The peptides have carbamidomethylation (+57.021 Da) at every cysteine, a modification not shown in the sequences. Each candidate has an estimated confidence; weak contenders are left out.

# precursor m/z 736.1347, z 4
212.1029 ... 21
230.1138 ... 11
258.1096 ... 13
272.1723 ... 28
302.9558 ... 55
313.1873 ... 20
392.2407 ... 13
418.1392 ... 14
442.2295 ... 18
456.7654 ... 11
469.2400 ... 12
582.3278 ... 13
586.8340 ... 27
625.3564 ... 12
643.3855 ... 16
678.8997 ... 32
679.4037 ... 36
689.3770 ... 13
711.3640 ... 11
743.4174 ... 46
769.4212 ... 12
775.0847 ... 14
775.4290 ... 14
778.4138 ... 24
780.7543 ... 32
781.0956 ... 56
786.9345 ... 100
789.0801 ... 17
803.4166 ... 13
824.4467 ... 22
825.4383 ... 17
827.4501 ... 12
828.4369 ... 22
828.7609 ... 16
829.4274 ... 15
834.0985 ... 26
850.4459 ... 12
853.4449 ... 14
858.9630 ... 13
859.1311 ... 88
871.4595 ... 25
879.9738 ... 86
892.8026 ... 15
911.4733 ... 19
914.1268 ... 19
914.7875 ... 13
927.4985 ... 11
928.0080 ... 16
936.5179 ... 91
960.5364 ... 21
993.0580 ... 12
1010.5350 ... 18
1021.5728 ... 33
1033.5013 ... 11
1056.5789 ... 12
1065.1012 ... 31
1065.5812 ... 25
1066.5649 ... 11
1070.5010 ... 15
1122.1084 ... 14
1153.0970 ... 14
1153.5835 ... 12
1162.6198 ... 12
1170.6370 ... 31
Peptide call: ALQECPNSGILWSEAIFLEARPQRR
Certainty: 99%
Mods: only the fixed ones
Precursor mass error: +2.3 ppm
Matched intensity: 60%
Bonds covered: 16 of 24
Observed mass: 2940.510 Da
Peak labels:
* 212.1029 = PN internal
* 230.1138 = QE-CO internal
* 258.1096 = QE internal
* 313.1873 = b_3
* 392.2407 = y_6++
* 418.1392 = QEC internal
* 442.2295 = b_4
* 456.7654 = y_7++
* 469.2400 = PNSGI internal
* 582.3278 = PNSGIL internal
* 586.8340 = y_9++
* 643.3855 = y_10++
* 678.8997 = y_11++
* 679.4037 = y_11++ 13C
* 743.4174 = y_12++
* 778.4138 = y_13-NH3++
* 780.7543 = y_20+++
* 781.0956 = y_20+++ 13C
* 786.9345 = y_13++
* 834.0985 = y_21+++
* 871.4595 = y_14-NH3++
* 879.9738 = y_14++
* 927.4985 = y_15-H2O++
* 928.0080 = y_15-NH3++
* 936.5179 = y_15++
* 993.0580 = y_16++
* 1021.5728 = y_17++
* 1056.5789 = y_18-NH3++
* 1065.1012 = y_18++
* 1070.5010 = b_10
* 1122.1084 = y_19++
* 1170.6370 = y_20++

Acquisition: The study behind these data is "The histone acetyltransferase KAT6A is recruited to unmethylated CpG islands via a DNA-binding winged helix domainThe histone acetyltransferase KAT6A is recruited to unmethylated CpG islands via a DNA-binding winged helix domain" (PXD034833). The material is from Homo sapiens. Sample conditions: strain: HEK293; material: cells; extract: FLAG immunoprecipitation. Protease for the digest: trypsin. How were the spectra acquired? On Q Exactive HF, using HCD.